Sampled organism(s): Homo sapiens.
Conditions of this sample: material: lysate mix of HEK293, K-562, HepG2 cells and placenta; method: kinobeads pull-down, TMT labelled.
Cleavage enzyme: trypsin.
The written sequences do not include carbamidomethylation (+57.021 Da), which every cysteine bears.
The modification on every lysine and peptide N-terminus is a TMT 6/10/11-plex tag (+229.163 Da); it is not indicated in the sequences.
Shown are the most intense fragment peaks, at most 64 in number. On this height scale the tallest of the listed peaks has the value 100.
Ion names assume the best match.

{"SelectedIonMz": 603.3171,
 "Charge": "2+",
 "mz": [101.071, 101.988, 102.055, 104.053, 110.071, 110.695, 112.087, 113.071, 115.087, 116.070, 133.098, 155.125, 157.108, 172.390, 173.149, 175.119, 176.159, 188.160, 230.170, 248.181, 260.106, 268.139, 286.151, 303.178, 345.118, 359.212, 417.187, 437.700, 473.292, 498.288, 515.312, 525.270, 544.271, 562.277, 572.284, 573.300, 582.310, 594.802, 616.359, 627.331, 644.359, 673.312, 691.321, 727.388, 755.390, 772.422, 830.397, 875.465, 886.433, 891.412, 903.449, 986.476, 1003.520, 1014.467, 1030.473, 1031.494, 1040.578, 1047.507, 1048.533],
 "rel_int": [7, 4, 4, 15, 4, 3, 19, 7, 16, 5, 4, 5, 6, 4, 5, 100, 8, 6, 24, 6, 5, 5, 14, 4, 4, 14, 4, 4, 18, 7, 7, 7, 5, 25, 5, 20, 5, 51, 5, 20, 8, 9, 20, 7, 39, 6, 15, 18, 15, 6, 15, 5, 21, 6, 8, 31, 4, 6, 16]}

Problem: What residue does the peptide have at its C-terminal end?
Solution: Arginine, symbol R.

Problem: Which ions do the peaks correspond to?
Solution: y1 +R = 175.12, y2 +Q = 303.18, y4 +QM = 562.28, y5 +E = 691.32, b1 +E = 359.21, b2 +R = 515.31, b3 +E = 644.36, b4 +Q = 772.42, b5 +M = 903.45, b6 +Q = 1031.49, y1-H2O = 157.11, y2-NH3 = 286.15, y3-NH3 = 417.19, y5-H2O = 673.31, y6-NH3 = 830.40, b2-NH3 = 498.29, b3-NH3 = 627.33, b4-NH3 = 755.39, b5-NH3 = 886.43, a3 = 616.36, a5 = 875.47, a6 = 1003.52, prec-NH3²⁺ = 594.80, int QM = 260.11, immonium Q = 101.07, immonium E = 102.06, immonium M = 104.05, immonium R-NH3 = 112.09, cleaved tag = 230.17

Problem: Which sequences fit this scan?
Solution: EREQMQR
Confidence: probable

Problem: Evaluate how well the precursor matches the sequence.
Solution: The calculated value is m/z 603.3165, and the resulting error is +0.9 ppm.

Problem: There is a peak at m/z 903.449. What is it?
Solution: At m/z 903.449: b5, corresponding to the first 5 residues (EREQM), charge 1+.

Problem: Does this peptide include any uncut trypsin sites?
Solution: 1, on the C-terminal side of R2.